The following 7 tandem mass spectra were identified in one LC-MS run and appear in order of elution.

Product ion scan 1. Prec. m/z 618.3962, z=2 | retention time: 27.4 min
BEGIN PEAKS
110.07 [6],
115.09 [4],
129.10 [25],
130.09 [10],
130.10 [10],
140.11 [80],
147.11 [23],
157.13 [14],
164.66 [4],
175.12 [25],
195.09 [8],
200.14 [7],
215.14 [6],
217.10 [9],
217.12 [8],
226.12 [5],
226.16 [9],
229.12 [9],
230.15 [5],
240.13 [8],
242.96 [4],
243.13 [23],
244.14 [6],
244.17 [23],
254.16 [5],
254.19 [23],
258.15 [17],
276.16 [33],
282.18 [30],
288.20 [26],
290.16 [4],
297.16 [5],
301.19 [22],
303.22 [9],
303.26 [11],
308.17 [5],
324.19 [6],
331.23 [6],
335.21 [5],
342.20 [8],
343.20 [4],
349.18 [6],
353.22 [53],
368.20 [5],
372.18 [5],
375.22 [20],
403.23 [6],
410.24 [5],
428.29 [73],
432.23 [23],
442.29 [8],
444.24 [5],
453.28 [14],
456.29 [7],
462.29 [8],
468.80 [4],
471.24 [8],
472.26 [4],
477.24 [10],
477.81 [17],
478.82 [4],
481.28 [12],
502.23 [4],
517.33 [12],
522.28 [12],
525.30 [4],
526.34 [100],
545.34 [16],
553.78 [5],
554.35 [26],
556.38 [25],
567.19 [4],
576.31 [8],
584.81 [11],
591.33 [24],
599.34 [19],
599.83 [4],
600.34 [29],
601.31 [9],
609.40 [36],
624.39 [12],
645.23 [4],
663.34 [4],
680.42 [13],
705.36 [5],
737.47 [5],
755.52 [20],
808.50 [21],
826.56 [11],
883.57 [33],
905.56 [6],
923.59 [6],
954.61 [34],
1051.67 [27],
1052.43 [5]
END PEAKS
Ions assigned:
mz,ion
526.34,y10++
428.29,y3+
353.22,b3+
609.40,parent-H2O++
954.61,y9+
883.57,y8+
282.18,b2+
1051.67,y10+
129.10,y1-H2O+
556.38,y4+
254.19,a2+
147.11,y1+
808.50,b8+
755.52,y6+
477.81,y9++
545.34,b10++
157.13,a1+
453.28,b9++
680.42,b7+
481.28,b5+
826.56,y7+
130.09,y1-NH3+
226.16,int. KP
442.29,y8++
200.14,int. AK
331.23,y2+
905.56,b9+
410.24,b4+
226.12,int. PAG
335.21,b3-H2O+
368.20,int. PAGAA
297.16,int. PAGA
Candidates:
  K(+56.03)PAGAAKKPK(+56.03)K (confidence 90%)
Cleavages seen: 9 of 10
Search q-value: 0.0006
Measured neutral mass: 1234.778 Da
Residues whose order the peaks leave open: A6-K7

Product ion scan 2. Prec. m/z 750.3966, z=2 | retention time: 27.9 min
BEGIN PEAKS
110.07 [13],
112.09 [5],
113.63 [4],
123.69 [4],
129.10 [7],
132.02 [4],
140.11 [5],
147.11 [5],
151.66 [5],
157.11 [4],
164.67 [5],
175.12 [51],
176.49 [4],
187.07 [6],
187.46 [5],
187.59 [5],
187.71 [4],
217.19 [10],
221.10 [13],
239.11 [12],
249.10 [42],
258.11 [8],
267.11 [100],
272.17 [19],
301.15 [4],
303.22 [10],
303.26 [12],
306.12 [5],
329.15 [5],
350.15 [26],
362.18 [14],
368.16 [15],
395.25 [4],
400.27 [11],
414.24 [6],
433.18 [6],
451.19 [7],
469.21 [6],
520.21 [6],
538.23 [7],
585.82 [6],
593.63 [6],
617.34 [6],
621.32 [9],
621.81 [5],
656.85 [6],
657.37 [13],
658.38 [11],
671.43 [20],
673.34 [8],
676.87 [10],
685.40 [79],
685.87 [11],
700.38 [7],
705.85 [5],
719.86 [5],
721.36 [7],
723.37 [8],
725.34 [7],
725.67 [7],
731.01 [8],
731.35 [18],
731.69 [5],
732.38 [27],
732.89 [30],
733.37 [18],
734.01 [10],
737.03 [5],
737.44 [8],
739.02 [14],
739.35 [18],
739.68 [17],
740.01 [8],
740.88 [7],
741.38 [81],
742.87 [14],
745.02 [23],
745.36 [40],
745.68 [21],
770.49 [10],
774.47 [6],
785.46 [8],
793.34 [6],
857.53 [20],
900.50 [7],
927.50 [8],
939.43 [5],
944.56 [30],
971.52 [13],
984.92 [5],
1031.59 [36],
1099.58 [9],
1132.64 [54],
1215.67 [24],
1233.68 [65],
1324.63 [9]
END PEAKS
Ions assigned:
mz,ion
267.11,b2+
741.38,parent-H2O++
1233.68,y11+
1132.64,y10+
175.12,y1+
249.10,b2-H2O+
1031.59,y9+
944.56,y8+
350.15,b3-H2O+
1215.67,y11-H2O+
671.43,y5+
857.53,y7+
272.17,y2+
368.16,b3+
110.07,imm(H)
239.11,a2+
400.27,y3+
685.87,y12++
676.87,y12-H2O++
770.49,y6+
538.23,b5-H2O+
451.19,b4-H2O+
617.34,y11++
469.21,b4+
112.09,imm(R-NH3)
157.11,y1-H2O+
Candidates:
  EHTTSSSVSK(+56.03)KPR (confidence 85%)
Cleavages seen: 11 of 12
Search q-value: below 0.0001
Organism: Homo sapiens
Measured neutral mass: 1498.779 Da
Residues whose order the peaks leave open: S9-K10

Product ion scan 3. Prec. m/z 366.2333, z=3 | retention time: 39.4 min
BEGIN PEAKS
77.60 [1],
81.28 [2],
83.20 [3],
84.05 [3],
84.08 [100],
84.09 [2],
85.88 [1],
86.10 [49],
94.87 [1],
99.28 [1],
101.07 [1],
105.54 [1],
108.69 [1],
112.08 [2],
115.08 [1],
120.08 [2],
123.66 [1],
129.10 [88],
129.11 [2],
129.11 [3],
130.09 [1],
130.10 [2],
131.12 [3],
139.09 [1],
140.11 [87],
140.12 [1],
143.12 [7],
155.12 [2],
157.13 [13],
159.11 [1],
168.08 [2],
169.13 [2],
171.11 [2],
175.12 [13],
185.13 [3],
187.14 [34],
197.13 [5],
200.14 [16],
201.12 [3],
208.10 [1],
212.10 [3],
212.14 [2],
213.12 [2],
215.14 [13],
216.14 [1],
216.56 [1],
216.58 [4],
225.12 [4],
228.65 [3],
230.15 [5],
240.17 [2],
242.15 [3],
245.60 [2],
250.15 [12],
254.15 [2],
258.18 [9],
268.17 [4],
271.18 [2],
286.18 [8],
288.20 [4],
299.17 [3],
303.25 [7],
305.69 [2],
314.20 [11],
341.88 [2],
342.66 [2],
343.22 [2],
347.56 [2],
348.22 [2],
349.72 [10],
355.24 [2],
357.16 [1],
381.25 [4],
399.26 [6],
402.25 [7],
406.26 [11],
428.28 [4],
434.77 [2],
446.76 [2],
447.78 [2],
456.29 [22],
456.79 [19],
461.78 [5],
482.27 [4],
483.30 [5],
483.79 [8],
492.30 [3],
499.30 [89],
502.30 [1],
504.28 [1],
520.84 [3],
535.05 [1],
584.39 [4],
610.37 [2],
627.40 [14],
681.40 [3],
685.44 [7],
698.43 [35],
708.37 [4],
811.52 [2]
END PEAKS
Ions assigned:
mz,ion
84.08,imm(K-NH3)
499.30,y4+
86.10,imm(L/I)
698.43,y6+
456.79,y8++
627.40,y5+
175.12,y1+
157.13,a1+
250.15,y4++
406.26,y7++
314.20,y5++
349.72,y6++
258.18,a2+
286.18,b2+
402.25,y3+
399.26,b3+
268.17,b2-H2O+
288.20,y2+
381.25,b3-H2O+
482.27,y4-NH3+
681.40,y6-NH3+
129.11,imm(R)
447.78,y8-H2O++
305.69,y5-NH3++
610.37,y5-NH3+
811.52,y7+
348.22,b6++
271.18,y2-NH3+
Candidates:
  K(+56.03)TLAKPNIR (confidence 85%)
Cleavages seen: 8 of 8
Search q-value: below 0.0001
Organism: Homo sapiens
Measured neutral mass: 1095.678 Da
Residues whose order the peaks leave open: none

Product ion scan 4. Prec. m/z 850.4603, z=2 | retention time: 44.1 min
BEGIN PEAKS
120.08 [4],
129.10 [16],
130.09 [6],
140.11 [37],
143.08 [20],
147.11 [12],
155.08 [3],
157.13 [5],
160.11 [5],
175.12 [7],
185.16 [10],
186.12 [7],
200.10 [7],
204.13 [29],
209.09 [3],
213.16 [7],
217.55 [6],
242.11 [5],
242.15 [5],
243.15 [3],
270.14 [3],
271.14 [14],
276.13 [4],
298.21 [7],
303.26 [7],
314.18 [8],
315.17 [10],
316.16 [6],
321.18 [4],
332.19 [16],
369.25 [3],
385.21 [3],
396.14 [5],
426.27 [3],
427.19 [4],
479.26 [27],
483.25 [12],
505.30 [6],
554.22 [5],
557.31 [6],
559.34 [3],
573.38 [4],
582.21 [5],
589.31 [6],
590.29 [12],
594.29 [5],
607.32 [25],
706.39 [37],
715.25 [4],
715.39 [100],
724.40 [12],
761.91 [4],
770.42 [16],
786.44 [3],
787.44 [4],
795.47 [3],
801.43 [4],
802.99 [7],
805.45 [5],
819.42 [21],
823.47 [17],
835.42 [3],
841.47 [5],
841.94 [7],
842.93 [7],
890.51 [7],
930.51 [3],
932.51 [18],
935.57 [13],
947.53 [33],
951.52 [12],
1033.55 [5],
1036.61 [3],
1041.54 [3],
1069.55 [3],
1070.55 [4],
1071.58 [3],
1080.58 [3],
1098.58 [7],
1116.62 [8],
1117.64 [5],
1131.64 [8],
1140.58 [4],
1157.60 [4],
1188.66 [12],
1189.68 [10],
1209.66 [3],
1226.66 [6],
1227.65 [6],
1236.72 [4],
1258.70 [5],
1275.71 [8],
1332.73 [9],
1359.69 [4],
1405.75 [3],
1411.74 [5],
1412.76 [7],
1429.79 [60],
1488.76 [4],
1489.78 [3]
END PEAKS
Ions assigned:
mz,ion
715.39,y13++
1429.79,y13+
706.39,y6+
947.53,y8+
204.13,y2+
479.26,y4+
607.32,y5+
143.08,b2+
129.10,y1-H2O+
332.19,y3+
770.42,y14-H2O++
271.14,b3+
147.11,y1+
590.29,y5-NH3+
483.25,int. PGSGK(+56.03)
315.17,y3-NH3+
1332.73,y12+
1275.71,y11+
200.10,int. AQ
841.94,parent-NH3++
890.51,y7+
186.12,y2-H2O+
1412.76,y13-NH3+
130.09,y1-NH3+
242.11,int. PGS
242.15,int. GK(+56.03)
276.13,int. QF
120.08,imm(F)
243.15,a3+
155.08,int. PG
930.51,y8-NH3+
Candidates:
  AAQPGSGK(+56.03)GK(+56.03)VQFQGK (confidence 90%)
Cleavages seen: 12 of 15
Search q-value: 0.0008
Organism: Homo sapiens
Measured neutral mass: 1698.906 Da
Residues whose order the peaks leave open: S6-K8

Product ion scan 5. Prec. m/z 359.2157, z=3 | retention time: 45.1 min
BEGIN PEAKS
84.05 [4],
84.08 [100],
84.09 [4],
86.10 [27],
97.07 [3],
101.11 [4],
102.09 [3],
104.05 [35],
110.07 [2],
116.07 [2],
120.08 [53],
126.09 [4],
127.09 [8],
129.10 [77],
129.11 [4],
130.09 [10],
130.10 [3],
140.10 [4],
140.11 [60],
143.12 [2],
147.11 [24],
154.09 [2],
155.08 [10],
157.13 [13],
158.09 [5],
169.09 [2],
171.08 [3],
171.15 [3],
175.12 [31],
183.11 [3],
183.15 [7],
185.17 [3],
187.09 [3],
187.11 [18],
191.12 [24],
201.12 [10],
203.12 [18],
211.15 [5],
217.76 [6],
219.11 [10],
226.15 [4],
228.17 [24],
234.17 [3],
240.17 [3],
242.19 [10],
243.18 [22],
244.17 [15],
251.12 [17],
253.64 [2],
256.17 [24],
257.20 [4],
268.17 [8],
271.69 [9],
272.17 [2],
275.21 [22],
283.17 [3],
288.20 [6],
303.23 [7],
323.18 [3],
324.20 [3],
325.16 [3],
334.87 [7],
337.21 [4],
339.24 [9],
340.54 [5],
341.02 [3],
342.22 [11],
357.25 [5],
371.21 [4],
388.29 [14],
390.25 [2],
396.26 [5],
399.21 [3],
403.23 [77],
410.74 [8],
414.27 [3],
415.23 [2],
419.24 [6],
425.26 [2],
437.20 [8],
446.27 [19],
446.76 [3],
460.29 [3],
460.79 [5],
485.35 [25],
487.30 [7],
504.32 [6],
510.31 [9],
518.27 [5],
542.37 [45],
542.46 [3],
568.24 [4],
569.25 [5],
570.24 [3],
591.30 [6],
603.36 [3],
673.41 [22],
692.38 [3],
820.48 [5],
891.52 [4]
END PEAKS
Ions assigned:
mz,ion
84.08,imm(K-NH3)
403.23,b3+
129.10,y1-H2O+
120.08,imm(F)
542.37,y5+
104.05,imm(M)
86.10,imm(L/I)
485.35,y4+
228.17,a2+
191.12,int. AF-CO
256.17,b2+
147.11,y1+
275.21,y2+
673.41,y6+
243.18,y4++
388.29,y3+
157.13,a1+
219.11,int. AF
130.09,y1-NH3+
155.08,int. GP
242.19,int. LK
339.24,int. PLK
271.69,y5++
410.74,y7++
127.09,int. GP-CO
268.17,int. GPL
183.15,int. PL-CO
591.30,b5+
820.48,y7+
211.15,int. PL
396.26,int. GPLK
337.21,y6++
101.11,imm(K)
257.20,y2-H2O+
Candidates:
  K(+56.03)AFMGPLKK (confidence 90%)
Cleavages seen: 7 of 8
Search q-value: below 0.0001
Organism: Homo sapiens
Measured neutral mass: 1074.625 Da
Residues whose order the peaks leave open: K1-A2

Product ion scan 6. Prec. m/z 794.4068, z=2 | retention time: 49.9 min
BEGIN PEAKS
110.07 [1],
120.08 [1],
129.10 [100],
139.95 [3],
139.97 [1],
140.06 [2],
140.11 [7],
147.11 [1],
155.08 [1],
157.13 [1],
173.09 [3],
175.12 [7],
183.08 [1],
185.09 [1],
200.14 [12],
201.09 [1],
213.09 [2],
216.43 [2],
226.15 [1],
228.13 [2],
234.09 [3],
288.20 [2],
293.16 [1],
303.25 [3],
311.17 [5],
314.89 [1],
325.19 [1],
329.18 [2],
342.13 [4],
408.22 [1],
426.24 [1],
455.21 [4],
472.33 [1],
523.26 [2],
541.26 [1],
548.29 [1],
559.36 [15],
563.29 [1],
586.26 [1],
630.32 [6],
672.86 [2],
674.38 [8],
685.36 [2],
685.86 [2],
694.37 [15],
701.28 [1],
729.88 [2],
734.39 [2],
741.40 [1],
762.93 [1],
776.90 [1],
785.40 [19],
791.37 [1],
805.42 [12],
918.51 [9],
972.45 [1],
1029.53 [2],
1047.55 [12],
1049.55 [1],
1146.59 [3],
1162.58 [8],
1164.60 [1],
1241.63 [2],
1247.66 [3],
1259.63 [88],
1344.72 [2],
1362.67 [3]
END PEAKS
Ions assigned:
mz,ion
1259.63,y10+
785.40,parent-H2O++
559.36,y4+
694.37,y11++
805.42,y6+
1047.55,y8+
200.14,int. AK
918.51,y7+
1162.58,y9+
674.38,y5+
175.12,y1+
630.32,y10++
311.17,b3-H2O+
342.13,int. PDE
455.21,int. PDEL
173.09,a2+
213.09,int. PD
1241.63,y10-H2O+
329.18,b3+
523.26,b5-H2O+
729.88,y12++
288.20,y2+
685.86,y11-NH3++
685.36,y11-H2O++
201.09,b2+
226.15,int. KP
472.33,y3+
701.28,int. PDELMD
541.26,b5+
408.22,b4-H2O+
586.26,int. PDELM
426.24,b4+
183.08,b2-H2O+
185.09,int. PD-CO
Candidates:
  EAKPDELMDSK(+56.03)LR (confidence 90%)
Cleavages seen: 12 of 12
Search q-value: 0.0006
Organism: Homo sapiens
Measured neutral mass: 1586.799 Da
Residues whose order the peaks leave open: none

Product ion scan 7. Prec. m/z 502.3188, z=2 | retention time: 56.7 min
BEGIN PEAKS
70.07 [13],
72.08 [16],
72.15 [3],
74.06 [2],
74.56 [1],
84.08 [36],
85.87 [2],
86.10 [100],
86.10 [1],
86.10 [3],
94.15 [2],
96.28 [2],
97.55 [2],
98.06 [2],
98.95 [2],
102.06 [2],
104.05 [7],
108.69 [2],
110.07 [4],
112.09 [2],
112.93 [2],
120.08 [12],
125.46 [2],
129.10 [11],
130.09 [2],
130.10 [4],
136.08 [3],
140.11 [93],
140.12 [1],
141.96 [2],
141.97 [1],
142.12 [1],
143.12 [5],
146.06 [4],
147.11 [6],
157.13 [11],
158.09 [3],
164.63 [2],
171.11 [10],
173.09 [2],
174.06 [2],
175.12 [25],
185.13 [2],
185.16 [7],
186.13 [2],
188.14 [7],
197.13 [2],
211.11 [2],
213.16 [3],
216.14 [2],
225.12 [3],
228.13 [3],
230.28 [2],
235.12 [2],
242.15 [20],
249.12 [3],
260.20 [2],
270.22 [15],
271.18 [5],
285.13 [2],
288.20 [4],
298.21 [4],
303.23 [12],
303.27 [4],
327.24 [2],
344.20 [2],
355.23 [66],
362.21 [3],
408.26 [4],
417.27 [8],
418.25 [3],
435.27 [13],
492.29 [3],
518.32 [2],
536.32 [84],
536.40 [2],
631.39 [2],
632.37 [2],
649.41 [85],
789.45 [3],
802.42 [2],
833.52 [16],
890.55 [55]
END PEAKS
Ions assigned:
mz,ion
86.10,imm(L/I)
649.41,y5+
536.32,y4+
355.23,b3+
890.55,y7+
175.12,y1+
242.15,int. GK(+56.03)
833.52,y6+
270.22,int. K(+56.03)I-CO
435.27,y3+
120.08,imm(F)
171.11,b2+
417.27,y6++
143.12,a2+
271.18,y2-NH3+
288.20,y2+
298.21,int. K(+56.03)I
408.26,y6-H2O++
158.09,y1-NH3+
418.25,y3-NH3+
362.21,int. ITF
249.12,int. TF
344.20,int. ITF-H2O
327.24,a3+
631.39,y5-H2O+
74.06,imm(T)
518.32,y4-H2O+
112.09,imm(R-NH3)
Candidates:
  LGK(+56.03)ITFIR (confidence 90%)
Cleavages seen: 7 of 7
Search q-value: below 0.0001
Organism: Homo sapiens
Measured neutral mass: 1002.623 Da
Residues whose order the peaks leave open: none

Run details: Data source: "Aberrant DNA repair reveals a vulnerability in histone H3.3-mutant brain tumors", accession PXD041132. Origin (species): Homo sapiens. The study asks how pediatric glioma histone H3.3 mutations (K27M, G34R, G34V) affect histone modifications alongside aberrant DNA repair. U2OS cells expressing SNAP-tagged wild-type or mutant H3.3 were extracted, and histone bands were profiled for post-translational modifications by label-free LC-MS/MS, with solvent blanks included. Sample details: strain: U2OS; material: cells (histone gel bands from total extract). Proteins were subjected to digestion with trypsin. Spectra from Q Exactive HF, fragmentation method HCD.